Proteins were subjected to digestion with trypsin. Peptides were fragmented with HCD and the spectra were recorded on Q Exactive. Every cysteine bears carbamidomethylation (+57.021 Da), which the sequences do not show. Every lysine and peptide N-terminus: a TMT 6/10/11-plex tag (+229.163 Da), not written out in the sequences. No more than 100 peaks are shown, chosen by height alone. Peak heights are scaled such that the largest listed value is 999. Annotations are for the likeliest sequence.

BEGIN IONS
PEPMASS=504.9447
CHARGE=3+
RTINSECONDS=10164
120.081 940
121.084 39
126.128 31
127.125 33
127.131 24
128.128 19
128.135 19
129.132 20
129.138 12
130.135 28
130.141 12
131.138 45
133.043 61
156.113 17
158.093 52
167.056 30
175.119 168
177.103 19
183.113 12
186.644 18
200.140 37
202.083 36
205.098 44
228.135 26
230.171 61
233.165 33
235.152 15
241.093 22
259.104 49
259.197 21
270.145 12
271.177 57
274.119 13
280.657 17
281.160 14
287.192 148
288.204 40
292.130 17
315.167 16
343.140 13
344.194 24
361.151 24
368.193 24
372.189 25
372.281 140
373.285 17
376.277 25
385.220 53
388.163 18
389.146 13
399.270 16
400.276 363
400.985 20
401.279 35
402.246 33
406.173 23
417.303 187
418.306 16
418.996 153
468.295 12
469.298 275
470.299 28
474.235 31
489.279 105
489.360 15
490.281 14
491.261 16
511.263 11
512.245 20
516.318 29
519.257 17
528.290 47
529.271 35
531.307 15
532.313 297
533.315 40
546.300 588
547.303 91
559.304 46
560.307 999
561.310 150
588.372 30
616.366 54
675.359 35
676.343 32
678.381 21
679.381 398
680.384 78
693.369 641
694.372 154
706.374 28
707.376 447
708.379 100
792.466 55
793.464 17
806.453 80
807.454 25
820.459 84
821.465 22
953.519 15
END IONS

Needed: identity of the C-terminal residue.
Arginine (R).

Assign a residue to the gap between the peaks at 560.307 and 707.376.
The distance between the peaks is 147.069, which fits the residue mass of phenylalanine (F), 147.068.

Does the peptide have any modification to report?
No.

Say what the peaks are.
175.119 y1 +R, 288.204 y2 +L, 402.246 y3 +N, 489.279 y4 +S, 546.300 y5 +G, 693.369 y6 +F, 806.453 y7 +L, 953.519 y8 +F, 287.192 b1 +G, 400.276 b2 +L, 560.307 b3 +C, 707.376 b4 +F, 820.459 b5 +L, 158.093 y1-NH3, 271.177 y2-NH3, 385.220 y3-NH3, 528.290 y5-H2O, 529.271 y5-NH3, 675.359 y6-H2O, 676.343 y6-NH3, 259.197 a1, 372.281 a2, 532.313 a3, 679.381 a4, 792.466 a5, 177.103 internal FG-CO, 200.140 internal NL-CO, 202.083 internal SN, 205.098 internal FG, 228.135 internal NL, 241.093 internal GSN-H2O, 259.104 internal GSN, 274.119 internal FGS-H2O, 292.130 internal FGS, 315.167 internal SNL, 372.189 internal GSNL, 406.173 internal FGSN, 120.081 Imm-F, 133.043 Imm-C(cam), 230.171 cleaved tag, 126.128 reporter ion, 127.125 reporter ion, 127.131 reporter ion, 128.128 reporter ion, 128.135 reporter ion, 129.132 reporter ion, 129.138 reporter ion, 130.135 reporter ion, 130.141 reporter ion, 131.138 reporter ion, 121.084 Imm-F isotope, 373.285 a2 isotope, 401.279 b2 isotope, 490.281 y4 isotope, 533.315 a3 isotope, 547.303 y5 isotope, 561.310 b3 isotope, 680.384 a4 isotope, 694.372 y6 isotope, 708.379 b4 isotope, 793.464 a5 isotope, 807.454 y7 isotope, 821.465 b5 isotope

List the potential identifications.
GLCFLFGSNLR
How sure: 0.99
Other possibilities: none

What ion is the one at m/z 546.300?
The m/z 546.300 peak is y5, meaning the last 5 residues (GSNLR), charge 1+.

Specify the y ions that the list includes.
y1, y2, y3, y4, y5, y6, y7 and y8.

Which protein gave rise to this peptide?
Integrin alpha-M (ITGAM, P11215), residues 121 to 131.

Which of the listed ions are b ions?
b1, b2, b3, b4 and b5.